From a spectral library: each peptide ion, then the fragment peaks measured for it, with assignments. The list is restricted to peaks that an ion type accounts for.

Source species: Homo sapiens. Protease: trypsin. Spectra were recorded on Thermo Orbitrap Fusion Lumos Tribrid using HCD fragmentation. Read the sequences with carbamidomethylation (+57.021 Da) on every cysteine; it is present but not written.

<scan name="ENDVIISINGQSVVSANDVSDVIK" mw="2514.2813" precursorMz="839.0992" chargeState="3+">
<peak_mz>147.113 169.096 173.128 187.107 201.123 226.081 230.077 260.195 329.146 341.109 359.119 388.143 430.195 440.179 458.188 561.326 571.270 660.390 775.418 889.458 960.501 1047.532 1146.597 1332.706</peak_mz>
<y>19 19 17 33 30 21 17 18 37 93 88 23 23 66 64 62 42 22 35 44 37 100 98 27</y>
<ann>"y1" "int. SV-H2O" "int. IS-CO" "int. SV" "int. IS" "b2-H2O" "int. ND" "y2" "int. NDV" "b3-H2O" "b3" "int. SAND" "a4" "b4-H2O" "b4" "y5" "b5" "y6" "y7" "y8" "y9" "y10" "y11" "y13"</ann>
</scan>
Estimated probability: 0.99

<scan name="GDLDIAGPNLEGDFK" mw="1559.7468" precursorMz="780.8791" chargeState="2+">
<peak_mz>102.055 120.080 129.102 130.086 147.112 173.055 286.140 294.181 383.150 401.166 466.229 595.275 919.450 976.473 1047.506</peak_mz>
<y>21 48 22 20 20 27 54 71 21 77 54 55 60 100 99</y>
<ann>"immonium E" "immonium F" "y1-H2O" "y1-NH3" "y1" "b2" "b3" "y2" "b4-H2O" "b4" "y4" "y5" "y8" "y9" "y10"</ann>
</scan>
Estimated probability: 0.99